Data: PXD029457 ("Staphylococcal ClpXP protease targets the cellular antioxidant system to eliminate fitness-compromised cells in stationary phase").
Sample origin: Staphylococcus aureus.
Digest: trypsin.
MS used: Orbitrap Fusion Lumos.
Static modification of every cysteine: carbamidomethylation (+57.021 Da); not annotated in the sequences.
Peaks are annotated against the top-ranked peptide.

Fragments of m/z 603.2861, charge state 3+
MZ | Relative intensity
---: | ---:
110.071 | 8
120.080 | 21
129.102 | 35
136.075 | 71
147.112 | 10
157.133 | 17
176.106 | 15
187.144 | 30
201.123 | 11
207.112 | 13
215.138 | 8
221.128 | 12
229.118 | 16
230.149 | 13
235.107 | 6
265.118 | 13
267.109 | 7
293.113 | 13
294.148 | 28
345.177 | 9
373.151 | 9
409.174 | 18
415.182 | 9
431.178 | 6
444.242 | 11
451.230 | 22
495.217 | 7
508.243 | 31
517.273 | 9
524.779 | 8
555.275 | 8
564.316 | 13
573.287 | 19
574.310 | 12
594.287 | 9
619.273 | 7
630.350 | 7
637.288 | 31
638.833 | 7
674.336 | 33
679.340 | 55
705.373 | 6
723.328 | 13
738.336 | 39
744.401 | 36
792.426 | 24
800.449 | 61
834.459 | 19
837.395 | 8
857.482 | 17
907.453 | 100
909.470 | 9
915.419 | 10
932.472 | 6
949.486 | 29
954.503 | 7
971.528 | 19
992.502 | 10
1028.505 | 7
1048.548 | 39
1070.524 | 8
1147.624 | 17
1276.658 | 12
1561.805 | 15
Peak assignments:
- y1, 147.112
- y2, 294.148
- y3, 409.174
- y4, 508.243
- y5, 637.288
- y6, 738.336
- b4, 451.230
- b5, 564.316
- b6, 679.340
- b7, 792.426
- b8, 907.453
- b9, 1070.524
- y1-H2O, 129.102
- y2-CH4SO, 230.149
- y3-CH4SO, 345.177
- y4-CH4SO, 444.242
- y5-CH4SO, 573.287
- y5-H2O, 619.273
- y6-CH4SO, 674.336
- y7-CH4SO, 837.395
- a2, 157.133
- int LD-CO, 201.123
- int LD, 229.118
- int YT, 265.118
- int EH, 267.109
- int EHLD, 495.217
- imm H, 110.071
- imm Y, 136.075
Putative peptide: AIEHLDIDYTEVDM[+15.9949]K (0.99)
Bond coverage: 11 of 14; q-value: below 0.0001